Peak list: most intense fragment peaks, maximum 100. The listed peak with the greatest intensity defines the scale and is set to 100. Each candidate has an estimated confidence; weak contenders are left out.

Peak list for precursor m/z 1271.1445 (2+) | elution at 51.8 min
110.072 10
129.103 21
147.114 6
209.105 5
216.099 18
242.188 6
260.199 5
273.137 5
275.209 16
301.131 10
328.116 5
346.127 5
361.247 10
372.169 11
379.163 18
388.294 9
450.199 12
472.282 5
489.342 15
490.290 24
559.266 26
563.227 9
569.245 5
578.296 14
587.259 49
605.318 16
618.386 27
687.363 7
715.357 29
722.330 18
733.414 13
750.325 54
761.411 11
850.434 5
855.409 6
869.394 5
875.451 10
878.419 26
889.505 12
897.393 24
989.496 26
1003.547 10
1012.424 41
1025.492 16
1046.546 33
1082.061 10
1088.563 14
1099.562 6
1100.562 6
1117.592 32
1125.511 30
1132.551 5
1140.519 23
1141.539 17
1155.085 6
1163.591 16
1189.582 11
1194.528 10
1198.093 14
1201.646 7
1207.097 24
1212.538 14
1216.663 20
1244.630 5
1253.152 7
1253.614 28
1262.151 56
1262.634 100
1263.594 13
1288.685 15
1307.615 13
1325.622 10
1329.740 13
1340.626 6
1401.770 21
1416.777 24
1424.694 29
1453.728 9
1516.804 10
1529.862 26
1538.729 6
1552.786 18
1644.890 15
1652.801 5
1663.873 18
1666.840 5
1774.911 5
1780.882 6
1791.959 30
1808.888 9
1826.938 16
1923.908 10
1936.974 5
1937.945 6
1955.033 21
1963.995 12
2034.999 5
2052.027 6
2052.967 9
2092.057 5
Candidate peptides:
1. SQYAHYFDLSLVNNGVDETLKK (99%)
Precursor error: +7.8 ppm
Bonds covered: 20 of 21
Protein match: 55 kDa erythrocyte membrane protein (MPP1, Q00013)
Order not shown by the fragments: S1-Q2
Fragment annotation: y1 at 147.11 | y2 at 275.21 | y3 at 388.29 | y4 at 489.34 | y5 at 618.39 | y6 at 733.41 | y8 at 889.51 | y9 at 1003.55 | y10 at 1117.59 | y11 at 1216.66 | y12 at 1329.74 | y13 at 1416.78 | y14 at 1529.86 | y15 at 1644.89 | y16 at 1791.96 | y17 at 1955.03 | y18^2+ at 1046.55 | y19^2+ at 1082.06 | y20^2+ at 1163.59 | b2 at 216.10 | b3 at 379.16 | b4 at 450.20 | b5 at 587.26 | b6 at 750.33 | b7 at 897.39 | b8 at 1012.42 | b9 at 1125.51 | b10 at 1212.54 | b11 at 1325.62 | b12 at 1424.69 | b13 at 1538.73 | b15^2+ at 855.41 | b16 at 1808.89 | b17 at 1923.91 | b21^2+ at 1198.09 | y1-H2O at 129.10 | y10-NH3 at 1100.56 | y20-NH3^2+ at 1155.09 | b5-H2O at 569.25 | b10-H2O at 1194.53 | b11-H2O at 1307.62 | b21-NH3^2+ at 1189.58 | a5 at 559.27 | a6 at 722.33 | a7 at 869.39 | a16 at 1780.88 | precursor-NH3^2+ at 1262.63 | internal AH at 209.11 | internal LK at 242.19 | internal HY-CO at 273.14 | internal HY at 301.13 | internal DET-H2O at 328.12 | internal DET at 346.13 | internal YAH at 372.17 | internal ETLK at 472.28 | internal HYFD at 563.23 | Imm-H at 110.07

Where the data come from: The sample was obtained from Homo sapiens. Protease: trypsin. Peptides were fragmented with HCD.